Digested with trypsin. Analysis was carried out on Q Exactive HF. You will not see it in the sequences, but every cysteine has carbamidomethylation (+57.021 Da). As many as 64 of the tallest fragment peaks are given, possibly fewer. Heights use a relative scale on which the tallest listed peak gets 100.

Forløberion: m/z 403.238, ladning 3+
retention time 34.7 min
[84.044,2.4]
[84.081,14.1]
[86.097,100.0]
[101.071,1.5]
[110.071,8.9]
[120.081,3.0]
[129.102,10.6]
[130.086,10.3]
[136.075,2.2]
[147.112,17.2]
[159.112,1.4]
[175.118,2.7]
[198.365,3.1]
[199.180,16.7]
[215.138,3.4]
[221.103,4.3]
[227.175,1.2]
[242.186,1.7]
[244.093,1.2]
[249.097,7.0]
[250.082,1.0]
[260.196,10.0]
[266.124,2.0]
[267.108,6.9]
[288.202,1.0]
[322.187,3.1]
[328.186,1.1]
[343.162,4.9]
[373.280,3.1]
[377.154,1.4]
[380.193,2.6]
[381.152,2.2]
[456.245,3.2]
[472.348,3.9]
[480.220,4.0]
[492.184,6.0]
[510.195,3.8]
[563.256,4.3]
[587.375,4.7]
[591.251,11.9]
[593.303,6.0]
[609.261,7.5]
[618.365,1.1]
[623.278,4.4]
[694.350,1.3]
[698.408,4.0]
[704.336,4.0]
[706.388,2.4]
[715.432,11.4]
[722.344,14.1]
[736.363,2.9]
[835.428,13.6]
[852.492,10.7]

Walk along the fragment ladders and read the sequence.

Precursor m/z 403.238, charge 3+, neutral mass 1206.692 Da.

y ladder as read from the C-terminus, with water plus a proton (19.018) as the base:
y1 147.112: +128.094 = K
y2 260.196: +113.084 = L/I
y3 373.280: +113.084 = L/I
y4 472.348: +99.068 = V
y5 587.375: +115.027 = D
y6 715.432: +128.057 = Q
y7 852.492: +137.060 = H
From the end of the y ladder to the whole peptide (MH+): 355.21 = residues left unassigned

b-ion ladder, read starting at the N-terminus, from a single proton (1.007):
b2 227.175: +226.168 = a mass that would fit L/I + L/I
b 736.363: +509.188 = residues left unassigned
b 835.428: +99.065 = V
The whole peptide (MH+ - H2O) lies 354.26 above the last b ion, matching residues left unassigned

Across the two ladders, b 227.175 to the complement of y 852.492: 129.04 = E

Result: {226.168}EHQDVLLK, incomplete where a mass is shown. Leu and Ile weigh the same, so both are written L.

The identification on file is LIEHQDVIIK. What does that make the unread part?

LI accounts for the 226.168 gap (calc. 226.168).
The peptide's calculated mass is 1206.697 Da.

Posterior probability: 99%
Ions assigned:
* 84.044 = immonium E-H2O
* 84.081 = immonium K-NH3
* 86.097 = immonium L/I
* 101.071 = immonium Q
* 110.071 = immonium H
* 129.102 = y1-H2O+
* 130.086 = y1-NH3+
* 147.112 = y1+
* 199.180 = a2+
* 227.175 = b2+
* 242.186 = y2-H2O+
* 244.093 = QD internal
* 249.097 = EH-H2O internal
* 260.196 = y2+
* 266.124 = HQ internal
* 267.108 = EH internal
* 328.186 = DVI internal
* 343.162 = QDV internal
* 373.280 = y3+
* 380.193 = IEH internal
* 381.152 = HQD internal
* 456.245 = QDVI internal
* 472.348 = y4+
* 480.220 = HQDV internal
* 510.195 = EHQD internal
* 587.375 = y5+
* 698.408 = y6-NH3+
* 715.432 = y6+
* 736.363 = b6+
* 835.428 = b7+
* 852.492 = y7+